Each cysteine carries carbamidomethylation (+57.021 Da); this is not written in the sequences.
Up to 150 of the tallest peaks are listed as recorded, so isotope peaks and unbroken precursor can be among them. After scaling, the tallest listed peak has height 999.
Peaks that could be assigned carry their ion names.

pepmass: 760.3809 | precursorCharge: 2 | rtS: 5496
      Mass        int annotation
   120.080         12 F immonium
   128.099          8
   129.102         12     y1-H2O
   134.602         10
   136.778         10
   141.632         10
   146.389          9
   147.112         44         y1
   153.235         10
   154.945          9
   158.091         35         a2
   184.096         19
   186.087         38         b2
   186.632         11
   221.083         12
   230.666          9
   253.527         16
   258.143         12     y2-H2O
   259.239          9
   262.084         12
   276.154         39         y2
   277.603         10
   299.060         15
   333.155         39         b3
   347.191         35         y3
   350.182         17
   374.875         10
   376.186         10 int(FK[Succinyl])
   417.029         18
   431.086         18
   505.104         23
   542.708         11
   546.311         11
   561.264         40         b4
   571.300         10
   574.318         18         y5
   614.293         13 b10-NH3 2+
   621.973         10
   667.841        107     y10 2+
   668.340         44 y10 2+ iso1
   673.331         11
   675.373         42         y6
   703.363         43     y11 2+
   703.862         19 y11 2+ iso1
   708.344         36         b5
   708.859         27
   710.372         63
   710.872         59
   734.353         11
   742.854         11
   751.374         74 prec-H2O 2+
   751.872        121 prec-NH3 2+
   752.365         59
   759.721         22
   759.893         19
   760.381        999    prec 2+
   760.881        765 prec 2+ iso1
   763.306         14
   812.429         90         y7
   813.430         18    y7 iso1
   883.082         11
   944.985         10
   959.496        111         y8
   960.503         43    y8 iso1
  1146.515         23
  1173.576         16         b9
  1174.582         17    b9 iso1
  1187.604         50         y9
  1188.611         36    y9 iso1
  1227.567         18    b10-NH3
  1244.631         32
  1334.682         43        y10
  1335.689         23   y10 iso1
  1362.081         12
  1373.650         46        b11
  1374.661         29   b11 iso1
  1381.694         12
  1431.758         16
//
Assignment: NAFK[Succinyl]FHTNLAEK
P(correct): 99%
PTMs: succinylation on K4; Formula: C69H102N18O21; Error: +0.4 ppm; Share of listed intensity explained: 81%; Bonds covered: 10 of 11; Source protein: Acetyl-CoA hydrolase (ACH1, P32316); Position in protein: 503-514; Species: Saccharomyces cerevisiae; Precursor neutral mass: 1518.747 Da; Stretches of unproven order: N8-L9

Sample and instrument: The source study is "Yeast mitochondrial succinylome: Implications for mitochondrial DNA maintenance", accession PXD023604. Organism of origin: Saccharomyces cerevisiae. Sample conditions: material: mitochondria (mitoplasts); genotype: wild type; extract: anti-succinyllysine enrichment. The protease used was trypsin. Instrument: LTQ Orbitrap Elite (fragmentation by HCD).